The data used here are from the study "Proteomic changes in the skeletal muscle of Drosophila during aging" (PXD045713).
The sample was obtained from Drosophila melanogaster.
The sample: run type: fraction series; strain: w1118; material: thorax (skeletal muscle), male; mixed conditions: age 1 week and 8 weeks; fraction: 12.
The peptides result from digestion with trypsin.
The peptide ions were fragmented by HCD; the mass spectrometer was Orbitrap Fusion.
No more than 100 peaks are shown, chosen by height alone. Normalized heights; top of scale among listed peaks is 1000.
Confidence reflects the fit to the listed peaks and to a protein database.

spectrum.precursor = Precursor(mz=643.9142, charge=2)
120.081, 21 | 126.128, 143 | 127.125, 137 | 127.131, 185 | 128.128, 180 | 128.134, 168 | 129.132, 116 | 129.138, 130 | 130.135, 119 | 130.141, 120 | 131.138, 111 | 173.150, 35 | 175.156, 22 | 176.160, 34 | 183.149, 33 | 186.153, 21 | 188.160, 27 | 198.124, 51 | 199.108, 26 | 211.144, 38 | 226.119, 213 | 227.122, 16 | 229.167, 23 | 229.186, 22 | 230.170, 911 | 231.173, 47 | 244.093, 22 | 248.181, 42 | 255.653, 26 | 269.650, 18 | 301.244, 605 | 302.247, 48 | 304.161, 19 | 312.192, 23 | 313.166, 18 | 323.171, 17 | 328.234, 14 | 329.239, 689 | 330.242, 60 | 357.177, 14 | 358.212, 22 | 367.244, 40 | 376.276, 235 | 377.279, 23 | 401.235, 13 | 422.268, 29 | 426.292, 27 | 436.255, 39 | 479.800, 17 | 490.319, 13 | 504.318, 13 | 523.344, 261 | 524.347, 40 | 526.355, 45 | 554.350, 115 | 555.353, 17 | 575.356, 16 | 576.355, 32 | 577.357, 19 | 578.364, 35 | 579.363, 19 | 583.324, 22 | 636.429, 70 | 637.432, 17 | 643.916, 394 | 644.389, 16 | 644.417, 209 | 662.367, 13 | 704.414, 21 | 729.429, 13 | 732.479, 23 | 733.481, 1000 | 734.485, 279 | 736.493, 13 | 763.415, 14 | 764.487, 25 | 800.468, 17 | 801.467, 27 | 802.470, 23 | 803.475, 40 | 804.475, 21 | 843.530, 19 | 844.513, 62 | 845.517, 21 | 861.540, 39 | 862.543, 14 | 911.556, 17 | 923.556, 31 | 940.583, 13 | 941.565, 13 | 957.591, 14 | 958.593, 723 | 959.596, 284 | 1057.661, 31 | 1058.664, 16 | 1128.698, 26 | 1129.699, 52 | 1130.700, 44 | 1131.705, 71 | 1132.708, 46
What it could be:
  [TMT6plex]-VPQPLFK[TMT6plex] (99%)
Theoretical neutral mass: 1285.8164 Da
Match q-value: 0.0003
Measured neutral mass: 1285.814 Da
Residues the ladder does not order: none
Labelled peaks: 376.276 (y_1 +K[TMT6plex]); 523.344 (y_2 +F); 636.429 (y_3 +L); 733.481 (y_4 +P); 367.244 (y_4^2+); 861.540 (y_5 +Q); 958.593 (y_6 +P); 479.800 (y_6^2+); 329.239 (b_1 +[TMT6plex]-V); 426.292 (b_2 +P); 554.350 (b_3 +Q); 764.487 (b_5 +PL); 911.556 (b_6 +F); 844.513 (y_5-NH3); 941.565 (y_6-NH3); 301.244 (a_1); 526.355 (a_3); 736.493 (a_5); 643.916 (precursor^2+); 183.149 (internal PL-CO); 198.124 (internal PQ-CO); 211.144 (internal PL); 226.119 (internal PQ); 323.171 (internal PQP); 358.212 (internal PLF); 436.255 (internal PQPL); 583.324 (internal PQPLF); 120.081 (imm(F)); 230.170 (cleaved tag); 126.128 (reporter); 127.125 (reporter); 127.131 (reporter); 128.128 (reporter); 128.134 (reporter); 129.132 (reporter); 129.138 (reporter); 130.135 (reporter); 130.141 (reporter); 131.138 (reporter); 227.122 (internal PQ M+1); 231.173 (cleaved tag M+1); 302.247 (a_1 M+1); 330.242 (b_1 M+1); 377.279 (y_1 M+1); 524.347 (y_2 M+1); 555.353 (b_3 M+1); 637.432 (y_3 M+1); 644.417 (precursor^2+ M+1); 734.485 (y_4 M+1); 845.517 (y_5-NH3 M+1); 862.543 (y_5 M+1); 959.596 (y_6 M+1)